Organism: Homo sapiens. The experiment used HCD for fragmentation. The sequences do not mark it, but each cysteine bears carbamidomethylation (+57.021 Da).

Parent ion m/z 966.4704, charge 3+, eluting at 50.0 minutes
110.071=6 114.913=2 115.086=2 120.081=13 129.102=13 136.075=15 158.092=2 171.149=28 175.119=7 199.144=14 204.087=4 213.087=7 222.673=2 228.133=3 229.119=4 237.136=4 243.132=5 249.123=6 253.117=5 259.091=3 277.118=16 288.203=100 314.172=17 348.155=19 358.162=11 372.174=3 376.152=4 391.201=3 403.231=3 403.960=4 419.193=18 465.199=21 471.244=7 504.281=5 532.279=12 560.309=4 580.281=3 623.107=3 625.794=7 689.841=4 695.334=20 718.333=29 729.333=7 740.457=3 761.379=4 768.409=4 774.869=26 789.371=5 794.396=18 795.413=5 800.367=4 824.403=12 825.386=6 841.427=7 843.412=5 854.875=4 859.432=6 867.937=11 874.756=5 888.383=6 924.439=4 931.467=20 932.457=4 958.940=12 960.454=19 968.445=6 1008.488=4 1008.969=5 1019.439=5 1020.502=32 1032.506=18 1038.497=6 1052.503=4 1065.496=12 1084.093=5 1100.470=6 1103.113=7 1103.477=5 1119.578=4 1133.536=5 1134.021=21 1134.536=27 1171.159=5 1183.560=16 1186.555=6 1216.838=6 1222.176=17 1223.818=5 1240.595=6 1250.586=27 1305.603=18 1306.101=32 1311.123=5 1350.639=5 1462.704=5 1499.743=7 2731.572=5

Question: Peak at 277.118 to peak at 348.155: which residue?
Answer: The peaks are 71.037 apart, matching alanine (A) with residue mass 71.037.

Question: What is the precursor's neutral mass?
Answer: 2896.389 Da [(m/z − 1.00728) × 3].

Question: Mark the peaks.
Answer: y1 (175.119), y2 (288.203), y3 (403.231), y5 (695.334), y6 (794.396), y7 (931.467), y8 (1032.506), y10 (1250.586), y10^2+ (625.794), y13^2+ (789.371), y16^2+ (958.940), y17^2+ (1008.488), y18^2+ (1065.496), y19^2+ (1134.021), y23^2+ (1311.123), b2 (277.118), b3 (348.155), b4 (419.193), b5 (532.279), b7 (768.409), b13^2+ (718.333), b14^2+ (774.869), b15^2+ (824.403), b16^2+ (867.937), b19^2+ (1052.503), b21^2+ (1183.560), b23^2+ (1305.603), y1-17 (158.092), b17-18^2+ (924.439), a2 (249.123), a5 (504.281), p-18^3+ (960.454), int. DL (229.119), int. VH (237.136), int. EDL (358.162), imm. H (110.071), imm. F (120.081), imm. Y (136.075), b23^2+ 13C (1306.101)

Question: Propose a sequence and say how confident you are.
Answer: FEAAIVHNVHSDDLVSMTHVYEDLR
Match probability: 99%
Lower-ranked matches: none

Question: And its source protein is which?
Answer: E3 ubiquitin-protein ligase ZNRF4 (ZNRF4, Q8WWF5), residues 180 to 204.